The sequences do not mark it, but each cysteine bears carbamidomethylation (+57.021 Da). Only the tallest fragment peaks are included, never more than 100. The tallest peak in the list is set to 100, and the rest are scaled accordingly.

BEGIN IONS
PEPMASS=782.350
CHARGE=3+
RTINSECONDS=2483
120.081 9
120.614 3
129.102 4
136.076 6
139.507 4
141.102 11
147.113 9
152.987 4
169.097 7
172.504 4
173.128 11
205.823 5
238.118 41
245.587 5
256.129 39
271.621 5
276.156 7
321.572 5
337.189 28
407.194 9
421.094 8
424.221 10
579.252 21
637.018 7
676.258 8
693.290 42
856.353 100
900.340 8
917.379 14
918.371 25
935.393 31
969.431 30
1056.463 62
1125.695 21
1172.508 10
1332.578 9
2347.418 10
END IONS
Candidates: {"FSNN[+0.9840]GNGGSVPASVSIYNGDMEK": 0.40, "FSNNGN[+0.9840]GGSVPASVSIYNGDMEK": 0.40, "FSN[+0.9840]NGNGGSVPASVSIYNGDMEK": 0.05}
Source protein: BCL2/adenovirus E1B 19 kDa protein-interacting protein 3 (BNIP3, Q12983); Observed mass: 2344.028 Da
What each peak is under the best match:
y1: 147.113
y2: 276.156
y3: 407.194
y5: 579.252
y6: 693.290
y7: 856.353
y8: 969.431
y9: 1056.463
b10: 935.393
y1-H2O: 129.102
y6-NH3: 676.258
b10-H2O: 917.379
b10-NH3: 918.371
b13-H2O: 1172.508
internal PA-CO: 141.102
internal PA: 169.097
internal PAS-H2O: 238.118
internal PAS: 256.129
imm. F: 120.081
imm. Y: 136.076

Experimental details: The analysed material came from Homo sapiens. Precursor fragmentation: HCD.